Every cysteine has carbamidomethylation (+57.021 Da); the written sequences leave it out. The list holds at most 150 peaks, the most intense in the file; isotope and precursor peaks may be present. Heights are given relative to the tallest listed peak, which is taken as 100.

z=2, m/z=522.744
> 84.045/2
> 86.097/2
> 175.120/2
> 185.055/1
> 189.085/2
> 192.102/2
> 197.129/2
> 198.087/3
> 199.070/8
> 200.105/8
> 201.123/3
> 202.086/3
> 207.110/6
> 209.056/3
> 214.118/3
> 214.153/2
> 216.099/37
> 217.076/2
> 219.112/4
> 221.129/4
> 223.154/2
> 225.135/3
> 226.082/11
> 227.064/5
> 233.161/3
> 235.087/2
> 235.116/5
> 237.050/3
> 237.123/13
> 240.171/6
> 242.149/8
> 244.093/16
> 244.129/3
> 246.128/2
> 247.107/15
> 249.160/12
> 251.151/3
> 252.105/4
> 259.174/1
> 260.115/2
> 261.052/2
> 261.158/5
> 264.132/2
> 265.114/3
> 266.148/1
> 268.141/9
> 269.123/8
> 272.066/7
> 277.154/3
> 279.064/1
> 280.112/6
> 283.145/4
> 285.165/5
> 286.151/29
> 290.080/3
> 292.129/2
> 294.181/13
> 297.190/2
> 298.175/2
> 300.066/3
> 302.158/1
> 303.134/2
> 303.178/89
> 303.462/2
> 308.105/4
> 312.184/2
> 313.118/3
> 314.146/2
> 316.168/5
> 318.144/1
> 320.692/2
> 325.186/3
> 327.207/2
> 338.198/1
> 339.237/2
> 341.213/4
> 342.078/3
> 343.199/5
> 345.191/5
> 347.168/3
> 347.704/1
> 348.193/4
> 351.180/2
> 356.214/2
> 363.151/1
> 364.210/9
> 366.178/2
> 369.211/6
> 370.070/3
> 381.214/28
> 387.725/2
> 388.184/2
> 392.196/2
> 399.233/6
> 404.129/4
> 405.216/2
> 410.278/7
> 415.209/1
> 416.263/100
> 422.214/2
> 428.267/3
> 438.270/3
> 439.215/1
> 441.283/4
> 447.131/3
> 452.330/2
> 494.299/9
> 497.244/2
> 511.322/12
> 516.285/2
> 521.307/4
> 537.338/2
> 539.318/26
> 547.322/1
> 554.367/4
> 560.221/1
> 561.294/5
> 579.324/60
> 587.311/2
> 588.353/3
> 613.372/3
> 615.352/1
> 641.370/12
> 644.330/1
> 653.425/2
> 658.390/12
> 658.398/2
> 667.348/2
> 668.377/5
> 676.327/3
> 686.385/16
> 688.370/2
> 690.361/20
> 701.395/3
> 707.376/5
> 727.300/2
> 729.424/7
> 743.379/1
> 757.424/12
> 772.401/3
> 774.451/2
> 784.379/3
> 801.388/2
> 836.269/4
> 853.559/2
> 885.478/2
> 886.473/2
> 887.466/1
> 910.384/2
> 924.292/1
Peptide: NECFLSFK, 0.98
Modified residues: only the fixed ones | Formula: C47H69N11O14S | Calculated mass: 1043.4746 Da | Share of listed intensity explained: 16% | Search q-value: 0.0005
Peaks accounted for: 84.045 is imm. E-H2O, 86.097 is imm. L/I, 216.099 is a2+, 226.082 is b2-H2O+, 227.064 is b2-NH3+, 244.093 is b2+, 277.154 is y2-NH3+, 294.181 is y2+, 312.184 is y5-H2O++, 381.214 is y3+, 392.196 is y6-H2O++, 404.129 is b3+, 494.299 is y4+, 641.370 is y5+, 784.379 is y6-NH3+, 801.388 is y6+

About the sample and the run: Sample conditions: extract: tryptic peptide digest. Proteolysis: trypsin. Acquisition was done on timsTOF HT.